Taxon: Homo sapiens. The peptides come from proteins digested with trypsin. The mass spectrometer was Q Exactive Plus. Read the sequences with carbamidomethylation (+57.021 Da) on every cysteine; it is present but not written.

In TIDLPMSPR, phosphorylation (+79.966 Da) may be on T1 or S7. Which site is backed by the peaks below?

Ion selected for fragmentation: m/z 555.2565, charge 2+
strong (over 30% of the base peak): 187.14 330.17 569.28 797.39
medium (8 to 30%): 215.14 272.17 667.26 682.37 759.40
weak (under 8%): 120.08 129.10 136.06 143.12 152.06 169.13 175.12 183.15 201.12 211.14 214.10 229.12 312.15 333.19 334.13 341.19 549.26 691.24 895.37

S7 is the site: TIDLPMS(+79.97)PR. Agreement with b2 at 215.14, b3 at 330.17 and y5 at 667.26 is found for S7 but not for T1.

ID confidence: 99%
Interpreted peaks:
  175.12 y1
  183.15 int. LP-CO
  187.14 a2
  201.12 int. ID-CO
  211.14 int. LP
  215.14 b2
  229.12 int. ID
  272.17 y2
  312.15 b3-H2O
  330.17 b3
  334.13 y5++
  341.19 y3-H3PO4
  569.28 y5-H3PO4
  667.26 y5
  682.37 y6-H3PO4
  797.39 y7-H3PO4
  895.37 y7